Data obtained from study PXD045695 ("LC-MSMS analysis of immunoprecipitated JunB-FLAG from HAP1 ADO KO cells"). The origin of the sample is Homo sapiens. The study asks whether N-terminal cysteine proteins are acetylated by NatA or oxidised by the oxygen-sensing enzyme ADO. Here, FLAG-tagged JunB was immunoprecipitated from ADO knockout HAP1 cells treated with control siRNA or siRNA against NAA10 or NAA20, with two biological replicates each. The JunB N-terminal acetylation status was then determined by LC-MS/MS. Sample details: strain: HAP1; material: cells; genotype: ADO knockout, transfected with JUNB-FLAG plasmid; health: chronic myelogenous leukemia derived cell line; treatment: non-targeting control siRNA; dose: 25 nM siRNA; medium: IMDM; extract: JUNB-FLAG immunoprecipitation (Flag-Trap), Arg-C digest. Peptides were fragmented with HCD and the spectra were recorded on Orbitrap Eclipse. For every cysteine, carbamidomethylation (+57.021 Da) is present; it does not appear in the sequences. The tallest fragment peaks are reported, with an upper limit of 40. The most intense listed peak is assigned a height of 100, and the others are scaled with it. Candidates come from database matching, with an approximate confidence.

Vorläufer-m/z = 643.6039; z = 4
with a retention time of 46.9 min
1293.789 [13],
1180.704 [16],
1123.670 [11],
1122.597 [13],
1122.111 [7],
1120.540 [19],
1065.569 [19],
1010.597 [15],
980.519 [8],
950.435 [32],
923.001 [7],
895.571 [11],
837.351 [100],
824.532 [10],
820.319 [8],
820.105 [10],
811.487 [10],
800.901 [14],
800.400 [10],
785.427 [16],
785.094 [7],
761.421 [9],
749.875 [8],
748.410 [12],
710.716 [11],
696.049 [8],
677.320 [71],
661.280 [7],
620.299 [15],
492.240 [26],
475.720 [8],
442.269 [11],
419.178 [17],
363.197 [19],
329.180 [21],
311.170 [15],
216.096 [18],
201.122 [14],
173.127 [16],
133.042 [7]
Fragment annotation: y3 +STR = 363.197, y4 +E = 492.240, y5 +Q = 620.299, y6 +G = 677.320, y7 +C = 837.351, y7++ = 419.178, y8 +I = 950.435, y8++ = 475.720, y10 +GI = 1120.540, y17++ = 923.001, y18++ +D = 980.519, y20++ +GL = 1065.569, y20+++ = 710.716, y21++ +L = 1122.111, y21+++ = 748.410, y23+++ +SQ = 820.105, b2 +LS = 201.122, b3 +Q = 329.180, b4 +L = 442.269, b16++ = 811.487, y7-NH3 = 820.319, b3-H2O = 311.170, a2 = 173.127, SQ internal = 216.096, imm. C(cam) = 133.042
Interpretation: LSQLGLDAGKIKQVGIICGQESTR
Confidence: 0.99
Calculated monoisotopic mass: 2570.3850 Da
Precursor error: +0.6 ppm
Matched intensity: 75%
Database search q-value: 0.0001
Protein: TGF-beta-activated kinase 1 and MAP3K7-binding protein 1 (TAB1, Q15750)
Residues: 218-241
Order not shown by the fragments: G5-L6, A8-V14, G15-I16, S22-R24